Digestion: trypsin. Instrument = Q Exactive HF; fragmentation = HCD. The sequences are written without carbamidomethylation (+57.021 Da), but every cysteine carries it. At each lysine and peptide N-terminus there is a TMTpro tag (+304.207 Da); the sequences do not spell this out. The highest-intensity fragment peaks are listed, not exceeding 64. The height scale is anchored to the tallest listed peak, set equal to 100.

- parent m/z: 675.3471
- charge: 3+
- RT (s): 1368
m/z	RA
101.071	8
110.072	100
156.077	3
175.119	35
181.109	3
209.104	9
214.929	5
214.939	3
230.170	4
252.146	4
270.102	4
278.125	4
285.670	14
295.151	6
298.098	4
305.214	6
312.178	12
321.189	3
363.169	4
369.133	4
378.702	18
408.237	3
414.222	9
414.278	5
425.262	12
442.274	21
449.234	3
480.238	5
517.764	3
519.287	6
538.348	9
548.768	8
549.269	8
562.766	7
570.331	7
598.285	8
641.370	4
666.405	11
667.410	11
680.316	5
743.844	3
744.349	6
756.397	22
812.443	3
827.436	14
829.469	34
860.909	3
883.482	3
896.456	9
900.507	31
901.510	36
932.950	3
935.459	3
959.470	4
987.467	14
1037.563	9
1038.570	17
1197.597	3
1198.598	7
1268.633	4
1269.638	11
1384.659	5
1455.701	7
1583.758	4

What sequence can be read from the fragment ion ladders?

The precursor, m/z 675.3471 with charge state 3+, has neutral mass 2023.019 Da.

In the y series, reading runs from the C-terminus and begins at water plus a proton (19.018):
y1 175.119: +156.101 = R
y2 312.178: +137.059 = H
y3 425.262: +113.084 = L/I
y4 538.348: +113.086 = L/I
y5 666.405: +128.057 = Q
y6 829.469: +163.064 = Y
y7 900.507: +71.038 = A
y8 1037.563: +137.056 = H
y9 1197.597: +160.034 = C(+57.02)
y10 1268.633: +71.036 = A
Remainder from the last y ion to MH+: 755.39 = a gap that this step does not resolve

Reading the b ions from the N-terminus, with a proton (1.007) as the start:
b1 442.274: +441.267 = H with the terminal +304.21
b2 570.331: +128.057 = Q
b3 641.370: +71.039 = A
b4 756.397: +115.027 = D
b5 827.436: +71.039 = A
b6 987.467: +160.031 = C(+57.02)

Calculated mass 2023.013 Da; matched peptide HQADACHAYQIIHR. Note that the steps do not separate L from I.

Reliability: 0.99
Matched peaks: immonium H 110.072, y(7) isotope 901.510, y(1) 175.119, y(6) 829.469, y(7) 900.507, b(4) 756.397, b(1) 442.274, b(4)++ 378.702, b(6) 987.467, b(2)++ 285.670, b(5) 827.436, y(3) 425.262, y(2) 312.178, y(5) 666.405, y(4) 538.348, y(8) 1037.563, b(5)++ 414.222, int. HA 209.104, immonium Q 101.071, b(8)++ 598.285, b(7)++ 562.766, b(2) 570.331, y(2)-NH3 295.151, y(8)++ 519.287, tag ion 305.214, a(1) 414.278, a(6) 959.470, y(10) 1268.633, b(3) 641.370, int. AYQ 363.169, int. CH-CO 270.102, int. ACH 369.133, int. CH 298.098, b(3)++ 321.189, y(3)-NH3 408.237, y(9) 1197.597, int. HA-CO 181.109, y(7)-NH3 883.482, y(6)-NH3 812.443, b(10)++ 743.844